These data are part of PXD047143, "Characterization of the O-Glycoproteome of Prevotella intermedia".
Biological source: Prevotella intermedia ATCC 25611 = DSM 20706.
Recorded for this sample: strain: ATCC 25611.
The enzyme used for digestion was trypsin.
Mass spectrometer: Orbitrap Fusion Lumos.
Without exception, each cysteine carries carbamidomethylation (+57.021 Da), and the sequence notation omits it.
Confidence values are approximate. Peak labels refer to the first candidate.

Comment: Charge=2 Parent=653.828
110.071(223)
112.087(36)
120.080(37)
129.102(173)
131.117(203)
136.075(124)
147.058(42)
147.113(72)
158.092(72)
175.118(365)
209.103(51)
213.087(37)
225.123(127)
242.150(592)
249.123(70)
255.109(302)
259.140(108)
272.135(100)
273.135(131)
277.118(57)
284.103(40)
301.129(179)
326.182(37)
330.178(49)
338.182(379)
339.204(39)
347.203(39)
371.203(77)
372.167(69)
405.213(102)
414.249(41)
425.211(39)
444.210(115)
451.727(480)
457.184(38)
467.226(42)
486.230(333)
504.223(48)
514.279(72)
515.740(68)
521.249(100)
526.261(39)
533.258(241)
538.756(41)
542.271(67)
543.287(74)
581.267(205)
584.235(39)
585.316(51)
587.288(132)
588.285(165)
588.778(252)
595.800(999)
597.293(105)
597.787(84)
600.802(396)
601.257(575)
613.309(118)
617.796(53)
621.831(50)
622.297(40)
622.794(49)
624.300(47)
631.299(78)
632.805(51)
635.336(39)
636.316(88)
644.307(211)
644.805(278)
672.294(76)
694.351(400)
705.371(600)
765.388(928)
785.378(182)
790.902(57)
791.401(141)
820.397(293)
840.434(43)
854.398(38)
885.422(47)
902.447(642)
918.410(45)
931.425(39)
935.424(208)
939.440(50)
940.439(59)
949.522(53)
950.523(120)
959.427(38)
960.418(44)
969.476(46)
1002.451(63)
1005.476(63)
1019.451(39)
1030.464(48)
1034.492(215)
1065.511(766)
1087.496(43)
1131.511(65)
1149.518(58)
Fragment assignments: y1 +R = 175.118, y2 +Y = 338.182, y3 +E = 467.226, y4 +N = 581.267, y5 +L = 694.351, y6 +A = 765.388, y7 +H = 902.447, y7^2 = 451.727, y8 +Y = 1065.511, y8^2 = 533.258, y9^2 +Q = 597.293, b2 +LQ = 242.150, b3 +Y = 405.213, b4 +H = 542.271, b5 +A = 613.309, b7 +LN = 840.434, b8 +E = 969.476, y1-NH3 = 158.092, y7-NH3 = 885.422, y9-H2O^2 = 588.285, y9-NH3^2 = 588.778, b2-NH3 = 225.123, a4 = 514.279, a5 = 585.316, HA internal = 209.103, YH-CO internal = 273.135, YH internal = 301.129, YHA internal = 372.167, immonium H = 110.071, immonium R-NH3 = 112.087, immonium Y = 136.075
ID: LQYHALNEYR
Conf.: 0.99
Theoretical neutral mass: 1305.6466 Da
Explained intensity: 46%
Backbone bonds with an ion: 9 of 9
Precursor neutral mass: 1305.641 Da
Residues whose order the peaks leave open: none